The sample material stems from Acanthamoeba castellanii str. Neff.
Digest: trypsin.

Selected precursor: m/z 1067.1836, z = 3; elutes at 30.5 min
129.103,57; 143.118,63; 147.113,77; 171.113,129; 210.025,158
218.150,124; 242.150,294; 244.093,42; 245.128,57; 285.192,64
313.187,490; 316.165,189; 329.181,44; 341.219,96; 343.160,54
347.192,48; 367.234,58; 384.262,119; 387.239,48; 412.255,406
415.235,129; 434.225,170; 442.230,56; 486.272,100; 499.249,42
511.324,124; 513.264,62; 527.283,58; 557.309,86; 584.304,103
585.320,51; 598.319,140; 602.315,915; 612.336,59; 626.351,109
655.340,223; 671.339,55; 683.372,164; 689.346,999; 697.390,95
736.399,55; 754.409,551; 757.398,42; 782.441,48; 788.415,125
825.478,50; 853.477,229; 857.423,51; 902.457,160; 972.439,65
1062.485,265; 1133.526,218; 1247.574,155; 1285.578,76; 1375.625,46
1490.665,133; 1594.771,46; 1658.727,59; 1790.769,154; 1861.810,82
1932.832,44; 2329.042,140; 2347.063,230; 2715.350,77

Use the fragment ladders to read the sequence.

Neutral mass 3198.529 Da (precursor m/z 1067.1836, 3+).

Beginning at water plus a proton (19.018), read the y ions from the C-terminus:
y1 147.113: +128.095 = K
y2 218.150: +71.037 = A
y3 347.192: +129.042 = E
y4 434.225: +87.033 = S
y6 602.315: +168.090 = a gap that fits A + P (order open)
y7 689.346: +87.031 = S
y8 788.415: +99.069 = V
y9 902.457: +114.042 = N
y10 1062.485: +160.028 = C(+57.02)
y11 1133.526: +71.041 = A
y12 1247.574: +114.048 = N
y13 1375.625: +128.051 = Q
y14 1490.665: +115.040 = D
y 1790.769: +300.104 = a gap that fits H + Y, or N + W (order open)
y 1861.810: +71.041 = A
y 1932.832: +71.022 = A
y 2347.063: +414.231 = an unassigned stretch
Step from the last y ion to MH+: 852.47 = an unassigned stretch

b series, N-terminal end first, starting from the mass of a proton (1.007):
b2 171.113: +170.106 = a gap that fits A + V, or G + L/I (order open)
b3 242.150: +71.037 = A
b4 313.187: +71.037 = A
b5 412.255: +99.068 = V
b6 511.324: +99.069 = V
b7 626.351: +115.027 = D
b8 697.390: +71.039 = A
b9 754.409: +57.019 = G
b10 853.477: +99.068 = V

Partial sequence: (170.106 Da)AAVVDAGV(414.231 Da)AA(300.104 Da)DQNAC[Carbamidomethyl]NVS(168.090 Da)SEAK.

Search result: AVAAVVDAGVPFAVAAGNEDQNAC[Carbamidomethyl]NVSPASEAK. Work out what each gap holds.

Gap 170.106 -> AV (170.106)
Gap 414.231 -> PFAV (414.227)
Gap 300.104 -> GNE (300.107)
Gap 168.090 -> PA (168.090)
The whole peptide comes to 3198.525 Da, against 3198.529 measured.

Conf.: near certain, 99%
Peak labels: y_1 = 147.113; y_2 = 218.150; y_3 = 347.192; y_4 = 434.225; y_6 = 602.315; y_7 = 689.346; y_8 = 788.415; y_9 = 902.457; y_10 = 1062.485; y_11 = 1133.526; y_12 = 1247.574; y_13 = 1375.625; y_14 = 1490.665; y_17 = 1790.769; y_18 = 1861.810; y_19 = 1932.832; y_23 = 2347.063; b_2 = 171.113; b_3 = 242.150; b_4 = 313.187; b_5 = 412.255; b_6 = 511.324; b_7 = 626.351; b_8 = 697.390; b_9 = 754.409; b_10 = 853.477; y_1-H2O = 129.103; y_3-H2O = 329.181; y_6-H2O = 584.304; y_7-H2O = 671.339; y_23-H2O = 2329.042; b_9-H2O = 736.399; a_2 = 143.118; a_4 = 285.192; a_5 = 384.262; a_10 = 825.478; internal-NE = 244.093; internal-PF = 245.128; internal-PFA = 316.165; internal-VAAV = 341.219; internal-VDAG = 343.160; internal-VPFA = 415.235; internal-PFAVA = 486.272; internal-PFAVAA = 557.309